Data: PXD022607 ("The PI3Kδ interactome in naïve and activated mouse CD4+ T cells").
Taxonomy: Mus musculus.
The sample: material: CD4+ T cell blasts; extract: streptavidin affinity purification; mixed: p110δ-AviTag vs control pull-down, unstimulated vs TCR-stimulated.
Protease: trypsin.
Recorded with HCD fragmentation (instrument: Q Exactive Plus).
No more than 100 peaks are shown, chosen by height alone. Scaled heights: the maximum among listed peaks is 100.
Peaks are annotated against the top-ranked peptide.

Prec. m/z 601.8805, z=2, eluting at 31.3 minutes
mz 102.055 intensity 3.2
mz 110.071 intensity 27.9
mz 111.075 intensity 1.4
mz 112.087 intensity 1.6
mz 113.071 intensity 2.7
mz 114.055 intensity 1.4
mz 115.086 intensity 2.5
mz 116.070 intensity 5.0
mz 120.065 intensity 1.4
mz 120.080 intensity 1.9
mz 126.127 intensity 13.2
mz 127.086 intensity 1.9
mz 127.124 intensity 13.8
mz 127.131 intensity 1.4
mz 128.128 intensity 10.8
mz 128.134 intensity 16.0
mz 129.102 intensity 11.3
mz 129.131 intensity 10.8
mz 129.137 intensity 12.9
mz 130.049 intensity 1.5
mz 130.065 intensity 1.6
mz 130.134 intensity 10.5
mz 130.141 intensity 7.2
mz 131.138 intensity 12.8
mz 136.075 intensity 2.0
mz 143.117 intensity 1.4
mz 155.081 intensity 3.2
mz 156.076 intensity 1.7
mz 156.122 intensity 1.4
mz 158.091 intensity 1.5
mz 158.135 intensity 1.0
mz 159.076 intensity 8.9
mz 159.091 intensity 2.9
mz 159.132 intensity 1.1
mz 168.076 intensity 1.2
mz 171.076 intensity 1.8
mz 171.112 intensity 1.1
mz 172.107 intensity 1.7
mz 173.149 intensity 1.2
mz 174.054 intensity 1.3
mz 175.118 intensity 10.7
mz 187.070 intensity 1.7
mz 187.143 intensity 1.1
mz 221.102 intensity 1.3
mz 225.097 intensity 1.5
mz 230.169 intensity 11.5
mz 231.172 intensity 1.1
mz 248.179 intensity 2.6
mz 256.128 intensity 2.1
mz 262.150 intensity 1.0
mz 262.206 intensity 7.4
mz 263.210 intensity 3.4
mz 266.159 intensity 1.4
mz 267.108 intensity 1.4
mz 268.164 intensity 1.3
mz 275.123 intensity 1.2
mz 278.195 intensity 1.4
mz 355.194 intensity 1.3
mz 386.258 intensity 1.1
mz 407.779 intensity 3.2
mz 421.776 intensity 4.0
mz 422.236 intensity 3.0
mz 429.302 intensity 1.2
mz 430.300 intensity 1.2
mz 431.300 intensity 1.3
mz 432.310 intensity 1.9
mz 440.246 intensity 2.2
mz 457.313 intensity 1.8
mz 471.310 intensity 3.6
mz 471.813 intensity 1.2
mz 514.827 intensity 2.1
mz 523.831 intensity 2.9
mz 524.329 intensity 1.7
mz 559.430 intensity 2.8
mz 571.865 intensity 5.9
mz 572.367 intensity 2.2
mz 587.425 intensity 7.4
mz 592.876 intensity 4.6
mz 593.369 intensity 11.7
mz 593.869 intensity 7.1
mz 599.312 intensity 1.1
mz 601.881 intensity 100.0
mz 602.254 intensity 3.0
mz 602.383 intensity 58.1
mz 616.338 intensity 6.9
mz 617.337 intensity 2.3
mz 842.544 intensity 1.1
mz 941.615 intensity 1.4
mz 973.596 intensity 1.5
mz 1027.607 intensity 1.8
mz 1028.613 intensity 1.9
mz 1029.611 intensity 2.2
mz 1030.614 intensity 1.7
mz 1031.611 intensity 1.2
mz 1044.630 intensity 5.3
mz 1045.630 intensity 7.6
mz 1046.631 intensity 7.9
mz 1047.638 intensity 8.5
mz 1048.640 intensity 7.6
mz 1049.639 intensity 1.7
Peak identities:
y1+ +R 175.118
y2+ +S 262.150
y6+ 616.338
b1+ +(+229.16)-K(+229.16) 587.425
b4+ +PSA 842.544
b4++ 421.776
b5+ +V 941.615
b5++ 471.310
b6++ +S 514.827
y1-NH3+ 158.091
y6-NH3+ 599.312
a1+ 559.430
prec-H2O++ 592.876
prec-NH3++ 593.369
prec++ 601.881
int. PSA 256.128
int. PSAV 355.194
immonium R-NH3 112.087
cleaved tag 230.169
reporter 126.127
reporter 127.124
reporter 127.131
reporter 128.128
reporter 128.134
reporter 129.131
reporter 129.137
reporter 130.134
reporter 130.141
reporter 131.138
cleaved tag isotope 231.172
b5++ isotope 471.813
prec-NH3++ isotope 593.869
prec++ isotope 602.383
y6+ isotope 617.337
Plausible peptides:
#1 (+229.16)-K(+229.16)PSAVSR, 80%